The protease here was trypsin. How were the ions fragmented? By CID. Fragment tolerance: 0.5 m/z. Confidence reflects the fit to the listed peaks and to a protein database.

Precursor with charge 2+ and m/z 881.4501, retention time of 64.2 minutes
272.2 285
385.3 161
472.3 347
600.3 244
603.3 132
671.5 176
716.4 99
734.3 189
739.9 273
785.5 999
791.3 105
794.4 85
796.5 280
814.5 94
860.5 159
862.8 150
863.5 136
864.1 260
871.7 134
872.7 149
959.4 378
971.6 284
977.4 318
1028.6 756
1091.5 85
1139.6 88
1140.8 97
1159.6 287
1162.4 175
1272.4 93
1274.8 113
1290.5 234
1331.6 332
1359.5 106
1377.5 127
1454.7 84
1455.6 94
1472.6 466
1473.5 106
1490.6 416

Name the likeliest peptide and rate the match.
VALFGDMGSVNAQSLPR, high

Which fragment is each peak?
785.5: y7+ | 1028.6: y10+ | 1490.6: b15+ | 959.4: b10-H2O+ | 472.3: y4+ | 1331.6: y13+ | 977.4: b10+ | 1159.6: y11+ | 272.2: y2+ | 971.6: y9+ | 796.5: y15++ | 739.9: y14++ | 600.3: y5+ | 1290.5: b13+ | 734.3: b7+ | 671.5: y6+ | 1162.4: b12+ | 385.3: y3+ | 860.5: b9-H2O+ | 872.7: precursor-H2O++ | 603.3: b6+ | 1377.5: b14+ | 1274.8: y12+ | 1359.5: b14-H2O+ | 791.3: b8+ | 716.4: b7-H2O+ | 1091.5: b11+